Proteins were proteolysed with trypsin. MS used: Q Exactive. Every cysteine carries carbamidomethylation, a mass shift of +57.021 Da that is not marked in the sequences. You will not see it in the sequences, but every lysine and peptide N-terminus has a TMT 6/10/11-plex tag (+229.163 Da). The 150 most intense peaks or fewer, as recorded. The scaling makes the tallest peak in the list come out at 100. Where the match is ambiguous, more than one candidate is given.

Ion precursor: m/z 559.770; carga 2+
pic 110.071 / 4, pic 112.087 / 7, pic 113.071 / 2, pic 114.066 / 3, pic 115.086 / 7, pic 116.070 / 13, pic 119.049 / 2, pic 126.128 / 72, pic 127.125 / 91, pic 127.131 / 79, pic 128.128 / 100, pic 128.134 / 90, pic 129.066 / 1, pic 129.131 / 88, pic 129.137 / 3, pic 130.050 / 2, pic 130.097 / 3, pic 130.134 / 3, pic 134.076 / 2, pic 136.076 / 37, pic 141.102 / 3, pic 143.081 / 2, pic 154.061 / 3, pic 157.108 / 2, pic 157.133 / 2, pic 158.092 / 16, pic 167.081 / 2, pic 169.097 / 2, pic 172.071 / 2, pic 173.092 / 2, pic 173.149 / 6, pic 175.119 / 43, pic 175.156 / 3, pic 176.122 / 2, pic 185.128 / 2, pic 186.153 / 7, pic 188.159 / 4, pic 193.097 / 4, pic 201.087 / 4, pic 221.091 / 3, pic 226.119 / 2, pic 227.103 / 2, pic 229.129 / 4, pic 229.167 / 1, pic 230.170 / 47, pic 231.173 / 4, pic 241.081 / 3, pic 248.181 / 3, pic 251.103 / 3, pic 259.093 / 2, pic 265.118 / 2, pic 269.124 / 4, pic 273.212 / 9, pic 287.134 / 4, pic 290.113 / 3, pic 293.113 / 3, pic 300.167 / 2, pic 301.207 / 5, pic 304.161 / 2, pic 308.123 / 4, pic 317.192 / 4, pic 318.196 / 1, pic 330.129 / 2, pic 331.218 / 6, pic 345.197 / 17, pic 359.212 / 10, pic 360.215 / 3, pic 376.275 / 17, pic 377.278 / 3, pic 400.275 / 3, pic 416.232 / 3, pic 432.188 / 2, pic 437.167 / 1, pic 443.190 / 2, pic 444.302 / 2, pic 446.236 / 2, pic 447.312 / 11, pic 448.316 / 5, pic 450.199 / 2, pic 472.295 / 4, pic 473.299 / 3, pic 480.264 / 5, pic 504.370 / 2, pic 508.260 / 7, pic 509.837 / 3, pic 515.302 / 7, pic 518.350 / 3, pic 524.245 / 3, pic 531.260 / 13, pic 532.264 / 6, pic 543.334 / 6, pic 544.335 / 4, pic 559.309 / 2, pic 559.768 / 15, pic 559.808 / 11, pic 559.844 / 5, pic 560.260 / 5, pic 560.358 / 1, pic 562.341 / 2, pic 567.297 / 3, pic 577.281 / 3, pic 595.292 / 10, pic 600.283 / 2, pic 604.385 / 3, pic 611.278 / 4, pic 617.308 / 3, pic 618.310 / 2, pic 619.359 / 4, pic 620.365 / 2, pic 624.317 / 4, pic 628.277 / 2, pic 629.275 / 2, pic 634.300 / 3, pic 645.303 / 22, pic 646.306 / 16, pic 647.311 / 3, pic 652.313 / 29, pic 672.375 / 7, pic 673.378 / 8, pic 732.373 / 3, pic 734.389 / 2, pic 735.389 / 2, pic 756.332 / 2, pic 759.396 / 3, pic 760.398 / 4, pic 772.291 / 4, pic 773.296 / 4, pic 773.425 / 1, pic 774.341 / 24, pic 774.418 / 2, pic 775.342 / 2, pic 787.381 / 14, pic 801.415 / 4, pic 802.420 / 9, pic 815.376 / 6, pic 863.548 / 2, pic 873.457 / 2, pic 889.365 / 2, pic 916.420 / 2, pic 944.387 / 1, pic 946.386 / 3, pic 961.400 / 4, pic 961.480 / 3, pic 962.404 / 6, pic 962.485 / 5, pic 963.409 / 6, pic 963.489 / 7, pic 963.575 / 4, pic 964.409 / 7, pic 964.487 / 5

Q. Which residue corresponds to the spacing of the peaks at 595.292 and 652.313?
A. Delta = 57.021; match: glycine (G) (residue mass 57.021).

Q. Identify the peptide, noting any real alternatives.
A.
  DYSGYQ(+0.98)R (firm)

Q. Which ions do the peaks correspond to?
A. reporter (128.128), reporter (127.125), reporter (128.134), reporter (129.131), reporter (127.131), reporter (126.128), whole tag (230.170), y1+ (175.119), Y immonium (136.076), b4+ (652.313), y6+ (774.341), b1+ (345.197), y1-NH3+ (158.092), p++ (559.768), a5+ (787.381), b3+ (595.292), R-NH3 immonium (112.087), b2+ (508.260), b5+ (815.376), a2+ (480.264), y5+ (611.278), whole tag M+1 (231.173), y2-NH3+ (287.134), a4+ (624.317), int. YSG (308.123), a3+ (567.297), reporter (130.134), int. YSG-H2O (290.113), b4-H2O+ (634.300), b3-H2O+ (577.281), reporter (129.137), y4+ (524.245), y6-H2O+ (756.332), y6+ M+1 (775.342), y1-H2O+ (157.108), y1+ M+1 (176.122), y3-NH3+ (450.199), y2+ (304.161), int. SGYQ(+0.98) (437.167)

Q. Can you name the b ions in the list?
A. b1, b2, b3, b4 and b5.

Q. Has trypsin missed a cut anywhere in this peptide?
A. Missed sites: 0.